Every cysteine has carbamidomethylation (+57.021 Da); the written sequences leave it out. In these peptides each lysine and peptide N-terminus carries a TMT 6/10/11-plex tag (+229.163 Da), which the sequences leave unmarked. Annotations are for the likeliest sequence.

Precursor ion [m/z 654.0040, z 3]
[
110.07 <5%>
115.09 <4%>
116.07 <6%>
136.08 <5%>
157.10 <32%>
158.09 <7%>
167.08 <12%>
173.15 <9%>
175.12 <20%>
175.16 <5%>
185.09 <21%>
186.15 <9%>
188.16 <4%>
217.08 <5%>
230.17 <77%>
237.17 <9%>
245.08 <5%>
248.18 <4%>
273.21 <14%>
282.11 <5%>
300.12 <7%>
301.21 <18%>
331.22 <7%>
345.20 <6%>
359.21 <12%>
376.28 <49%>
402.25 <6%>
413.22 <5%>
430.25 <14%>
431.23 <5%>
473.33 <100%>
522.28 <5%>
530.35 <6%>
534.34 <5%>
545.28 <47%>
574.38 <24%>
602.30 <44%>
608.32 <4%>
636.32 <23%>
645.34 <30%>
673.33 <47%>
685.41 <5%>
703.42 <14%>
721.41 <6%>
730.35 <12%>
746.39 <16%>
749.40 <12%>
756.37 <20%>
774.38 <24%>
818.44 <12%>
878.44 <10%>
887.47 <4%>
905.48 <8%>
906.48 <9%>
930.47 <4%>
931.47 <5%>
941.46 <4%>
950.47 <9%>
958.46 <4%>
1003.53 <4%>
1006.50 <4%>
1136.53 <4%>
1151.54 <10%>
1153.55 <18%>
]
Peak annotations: 376.28 = y(1)+, 473.33 = y(2)+, 237.17 = y(2)++, 574.38 = y(3)+, 703.42 = y(4)+, 818.44 = y(5)+, 905.48 = y(6)+, 301.21 = b(1)+, 430.25 = b(2)+, 545.28 = b(3)+, 602.30 = b(4)+, 673.33 = b(5)+, 774.38 = b(6)+, 958.46 = b(8)+, 685.41 = y(4)-H2O+, 887.47 = y(6)-H2O+, 756.37 = b(6)-H2O+, 273.21 = a(1)+, 402.25 = a(2)+, 645.34 = a(5)+, 746.39 = a(6)+, 930.47 = a(8)+, 157.10 = internal PS-CO, 167.08 = internal PS-H2O, 185.09 = internal PS, 217.08 = internal ED-CO, 245.08 = internal ED, 282.11 = internal PSN(+0.98)-H2O, 300.12 = internal PSN(+0.98), 230.17 = cleaved tag
Proposed peptide: AEDGATPSPSN(+0.98)ETPK
Confidence: 0.99
Alternatives: none found
Mods: deamidation on N11; Calculated mass: 1958.9839 Da; Intensity explained: 72%; Cleavages seen: 13 of 14; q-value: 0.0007; Source protein: Myristoylated alanine-rich C-kinase substrate (MARCKS, P29966); Residues: 138-152

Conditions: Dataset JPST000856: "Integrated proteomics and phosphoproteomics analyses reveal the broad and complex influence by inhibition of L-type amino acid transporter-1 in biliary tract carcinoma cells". The biological material was derived from Homo sapiens. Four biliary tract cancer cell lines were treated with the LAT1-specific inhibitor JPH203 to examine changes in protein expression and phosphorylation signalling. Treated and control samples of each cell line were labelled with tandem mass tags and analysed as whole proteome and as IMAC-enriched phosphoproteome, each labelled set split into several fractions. Proteolytic enzyme: trypsin. The measurements were made on Q Exactive.